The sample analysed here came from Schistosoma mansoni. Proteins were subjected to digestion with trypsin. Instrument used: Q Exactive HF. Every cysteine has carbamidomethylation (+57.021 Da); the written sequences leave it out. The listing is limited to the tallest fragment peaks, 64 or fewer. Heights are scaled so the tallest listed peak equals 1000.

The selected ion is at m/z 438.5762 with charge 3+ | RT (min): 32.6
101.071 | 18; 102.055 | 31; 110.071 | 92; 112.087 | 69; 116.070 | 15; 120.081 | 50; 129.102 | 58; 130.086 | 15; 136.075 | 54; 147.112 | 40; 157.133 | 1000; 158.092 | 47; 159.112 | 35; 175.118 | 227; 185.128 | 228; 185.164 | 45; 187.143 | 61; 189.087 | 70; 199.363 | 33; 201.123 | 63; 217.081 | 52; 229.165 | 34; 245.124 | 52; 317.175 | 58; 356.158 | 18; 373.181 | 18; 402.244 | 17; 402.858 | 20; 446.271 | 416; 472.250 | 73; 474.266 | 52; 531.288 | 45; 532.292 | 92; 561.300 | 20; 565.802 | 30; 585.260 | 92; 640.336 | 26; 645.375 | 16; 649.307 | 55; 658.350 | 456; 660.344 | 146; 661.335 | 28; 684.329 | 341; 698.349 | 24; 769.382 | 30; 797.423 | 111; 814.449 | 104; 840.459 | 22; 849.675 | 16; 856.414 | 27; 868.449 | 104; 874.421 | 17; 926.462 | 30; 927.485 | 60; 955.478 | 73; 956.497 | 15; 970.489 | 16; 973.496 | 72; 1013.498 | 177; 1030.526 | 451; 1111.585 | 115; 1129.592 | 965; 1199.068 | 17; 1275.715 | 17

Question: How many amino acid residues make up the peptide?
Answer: 12 residues.

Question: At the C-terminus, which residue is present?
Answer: Residue: arginine (R).

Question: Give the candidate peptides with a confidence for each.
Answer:
1. AIVSERPDLASR: very high

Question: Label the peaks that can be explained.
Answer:
175.118  y1
446.271  y4
561.300  y5
658.350  y6
814.449  y7
472.250  y8++
1030.526  y9
1129.592  y10
185.128  b2
868.449  b8
158.092  y1-NH3
245.124  y2-NH3
640.336  y6-H2O
797.423  y7-NH3
926.462  y8-NH3
1013.498  y9-NH3
1111.585  y10-H2O
157.133  a2
840.459  a8
189.087  internal-SE-CO
217.081  internal-SE
373.181  internal-SER
102.055  immonium E
112.087  immonium R-NH3

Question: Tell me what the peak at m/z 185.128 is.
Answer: You are looking at b2 at m/z 185.128, which corresponds to the first 2 residues (AI), charge 1+.

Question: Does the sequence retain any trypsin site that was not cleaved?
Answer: It has none.

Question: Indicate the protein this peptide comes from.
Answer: NSFL1 cofactor p47 (G4VAK6), residues 348 to 359.

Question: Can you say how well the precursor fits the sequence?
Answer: From the calculated m/z, 438.5772, an error of -2.4 ppm follows.